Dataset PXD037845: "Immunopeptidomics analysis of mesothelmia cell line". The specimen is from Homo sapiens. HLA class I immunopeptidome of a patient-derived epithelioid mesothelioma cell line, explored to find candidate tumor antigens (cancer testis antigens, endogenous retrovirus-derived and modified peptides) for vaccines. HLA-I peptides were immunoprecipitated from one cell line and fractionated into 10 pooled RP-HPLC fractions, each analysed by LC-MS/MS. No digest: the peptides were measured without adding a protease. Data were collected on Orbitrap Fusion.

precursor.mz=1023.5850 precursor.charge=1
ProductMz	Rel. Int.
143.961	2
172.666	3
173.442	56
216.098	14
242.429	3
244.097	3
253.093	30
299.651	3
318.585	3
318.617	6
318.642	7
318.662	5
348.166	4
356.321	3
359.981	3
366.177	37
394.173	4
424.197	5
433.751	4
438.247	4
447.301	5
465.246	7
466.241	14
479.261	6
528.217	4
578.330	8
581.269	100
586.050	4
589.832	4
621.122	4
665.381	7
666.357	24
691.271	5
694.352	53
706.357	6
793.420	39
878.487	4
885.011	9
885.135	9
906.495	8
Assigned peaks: b2 +SQ at 216.098 | b4 +IH at 466.241 | b5 +D at 581.269 | b6 +I at 694.352 | b7 +V at 793.420 | a4 at 438.247 | a6 at 666.357 | HD internal at 253.093 | IHD internal at 366.177 | HDIV internal at 465.246 | IHDI internal at 479.261
Putative peptide: SQIHDIVLV (confidence 0.98)
Modified residues: none; Formula: C46H78N12O14; Monoisotopic mass: 1022.5760 Da; Matched intensity: 63%; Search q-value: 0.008; Protein: Heat shock cognate 71 kDa protein (HSPA8, P11142); Organism: Homo sapiens